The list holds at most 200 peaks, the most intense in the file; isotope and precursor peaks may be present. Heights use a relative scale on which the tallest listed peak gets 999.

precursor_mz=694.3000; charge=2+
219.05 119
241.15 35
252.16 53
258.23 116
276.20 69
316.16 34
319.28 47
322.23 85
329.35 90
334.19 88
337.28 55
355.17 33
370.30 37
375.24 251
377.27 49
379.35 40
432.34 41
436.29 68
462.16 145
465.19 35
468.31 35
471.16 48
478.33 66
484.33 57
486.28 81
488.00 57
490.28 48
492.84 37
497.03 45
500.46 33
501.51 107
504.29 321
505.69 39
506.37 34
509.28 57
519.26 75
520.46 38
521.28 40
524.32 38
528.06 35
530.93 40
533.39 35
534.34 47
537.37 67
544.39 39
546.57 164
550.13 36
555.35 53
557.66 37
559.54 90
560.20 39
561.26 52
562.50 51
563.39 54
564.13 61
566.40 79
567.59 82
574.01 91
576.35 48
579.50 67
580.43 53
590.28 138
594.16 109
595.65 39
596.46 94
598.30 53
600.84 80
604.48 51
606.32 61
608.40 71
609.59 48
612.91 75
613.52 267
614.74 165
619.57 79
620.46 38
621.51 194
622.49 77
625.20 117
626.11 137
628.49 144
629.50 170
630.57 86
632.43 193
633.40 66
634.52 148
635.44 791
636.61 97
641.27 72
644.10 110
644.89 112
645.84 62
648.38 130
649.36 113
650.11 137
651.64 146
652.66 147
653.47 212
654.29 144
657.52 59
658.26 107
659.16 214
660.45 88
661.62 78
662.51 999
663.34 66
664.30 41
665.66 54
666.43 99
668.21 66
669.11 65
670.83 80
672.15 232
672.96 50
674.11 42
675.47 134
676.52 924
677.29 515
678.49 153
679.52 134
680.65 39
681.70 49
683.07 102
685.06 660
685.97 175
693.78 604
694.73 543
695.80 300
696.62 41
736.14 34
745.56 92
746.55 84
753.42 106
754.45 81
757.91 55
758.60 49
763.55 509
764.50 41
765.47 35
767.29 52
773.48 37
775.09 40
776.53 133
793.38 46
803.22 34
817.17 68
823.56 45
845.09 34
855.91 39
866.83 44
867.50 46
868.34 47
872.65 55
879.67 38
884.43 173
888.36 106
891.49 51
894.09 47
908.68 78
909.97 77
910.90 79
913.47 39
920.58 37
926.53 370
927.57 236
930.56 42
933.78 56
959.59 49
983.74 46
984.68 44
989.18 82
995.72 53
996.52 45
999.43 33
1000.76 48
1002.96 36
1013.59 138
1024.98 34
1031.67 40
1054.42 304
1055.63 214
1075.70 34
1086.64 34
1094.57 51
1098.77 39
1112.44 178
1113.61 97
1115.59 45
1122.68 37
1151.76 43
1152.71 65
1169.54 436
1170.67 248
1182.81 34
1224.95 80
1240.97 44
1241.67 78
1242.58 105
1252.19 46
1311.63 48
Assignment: M(ox)ADQYQMEVEK, 99%
Elemental formula: C57H90N14O22S2 | Matched intensity: 25% | Bond coverage: 8 of 10 | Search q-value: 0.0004 | Protein's organism: Butyrivibrio fibrisolvens
Assigned peaks:
219.05 → b2
276.20 → y2
316.16 → b3-H2O
334.19 → b3
375.24 → y3
462.16 → b4
486.28 → y4-H2O
504.29 → y4
625.20 → b5
635.44 → y5
636.61 → y5 M+1
685.06 → precursor-H2O^2
753.42 → b6
763.55 → y6
764.50 → y6 M+1
884.43 → b7
926.53 → y7
927.57 → y7 M+1
1054.42 → y8
1112.44 → b9
1113.61 → b9 M+1
1169.54 → y9
1170.67 → y9 M+1

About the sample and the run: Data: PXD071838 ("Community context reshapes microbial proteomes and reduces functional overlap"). Digestion enzyme: trypsin. Dissociation method: CID. MS2 resolution: low (0.5 m/z tolerance).